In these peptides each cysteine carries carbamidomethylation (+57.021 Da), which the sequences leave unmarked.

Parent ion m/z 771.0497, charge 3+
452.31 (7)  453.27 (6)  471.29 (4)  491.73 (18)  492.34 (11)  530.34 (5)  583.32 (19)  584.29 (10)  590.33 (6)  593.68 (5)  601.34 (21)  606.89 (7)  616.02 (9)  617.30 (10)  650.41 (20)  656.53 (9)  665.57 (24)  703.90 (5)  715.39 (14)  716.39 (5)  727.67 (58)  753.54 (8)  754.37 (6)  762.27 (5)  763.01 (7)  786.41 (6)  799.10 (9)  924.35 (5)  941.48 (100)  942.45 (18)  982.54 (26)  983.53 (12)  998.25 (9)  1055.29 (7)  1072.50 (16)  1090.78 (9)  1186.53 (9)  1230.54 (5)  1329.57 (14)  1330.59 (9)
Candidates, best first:
- SLELSDHSETMVPVAGQGRNAL [90%]
Mods: none
Formula: C96H159N29O35S
Calculated monoisotopic mass: 2310.1274 Da
Precursor error: -0.1 ppm
Bond coverage: 6 of 21
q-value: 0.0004
Source protein: Low-density lipoprotein receptor-related protein 2 (LRP2, P98164)
Position in protein: 2077-2098
Measured neutral mass: 2310.127 Da
Order taken from the database: S1-M11, P13-V14, G16-N20
Fragment assignments:
727.67 b21^3
982.54 y10
665.57 b12^2
491.73 y10^2
715.39 y7
1329.57 b12
983.53 y10 13C
617.30 a6
1090.78 b21^2
799.10 b15^2
656.53 b12-H2O^2
616.02 b11^2
998.25 b19^2 or b9
1330.59 b12 13C
1055.29 b20^2
786.41 y8
703.90 b20^3
1230.54 b11
716.39 y7 13C

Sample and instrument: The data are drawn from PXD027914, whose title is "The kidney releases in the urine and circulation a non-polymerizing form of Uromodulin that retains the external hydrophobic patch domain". The analysed material came from Homo sapiens. Sample details: method: Orbitrap Fusion Lumos, chymotrypsin digest, CID. The sample was digested using chymotrypsin. The data were collected using CID fragmentation. Fragment tolerance: 0.5 m/z.